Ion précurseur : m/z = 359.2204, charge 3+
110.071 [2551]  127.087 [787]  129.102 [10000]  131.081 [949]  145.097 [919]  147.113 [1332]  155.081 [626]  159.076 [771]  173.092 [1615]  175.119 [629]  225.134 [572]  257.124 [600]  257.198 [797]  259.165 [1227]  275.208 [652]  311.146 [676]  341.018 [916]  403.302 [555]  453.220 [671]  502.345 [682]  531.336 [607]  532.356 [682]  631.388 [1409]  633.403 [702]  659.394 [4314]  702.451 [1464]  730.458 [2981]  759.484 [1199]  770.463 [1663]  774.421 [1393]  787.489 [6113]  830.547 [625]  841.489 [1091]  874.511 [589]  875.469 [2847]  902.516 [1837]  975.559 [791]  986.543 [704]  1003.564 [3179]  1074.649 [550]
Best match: ASSKDAIKKK
P(correct): 90%
PTMs: none
Elemental formula: C46H86N14O15
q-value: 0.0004
Precursor neutral mass: 1074.639 Da
Order not fixed by the main ion series: A1-S2, D5-I7
Matched peaks:
* 129.102 = y1-H2O+
* 131.081 = a2+
* 147.113 = y1+
* 159.076 = b2+
* 257.198 = y2-H2O+
* 275.208 = y2+
* 403.302 = y3+
* 702.451 = y6+
* 830.547 = y7+

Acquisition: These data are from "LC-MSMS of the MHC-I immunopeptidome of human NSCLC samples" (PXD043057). The origin of the sample is Homo sapiens. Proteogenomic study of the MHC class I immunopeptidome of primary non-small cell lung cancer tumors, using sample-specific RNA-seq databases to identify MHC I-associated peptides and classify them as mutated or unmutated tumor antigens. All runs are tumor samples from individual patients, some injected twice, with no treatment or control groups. Experimental condition: material: lung tumor tissue; clinical group: non-small cell lung carcinoma; extract: MHC class I immunoprecipitation (W6/32), eluted peptides. Protease digestion: not performed. The instrument used was orbitrap.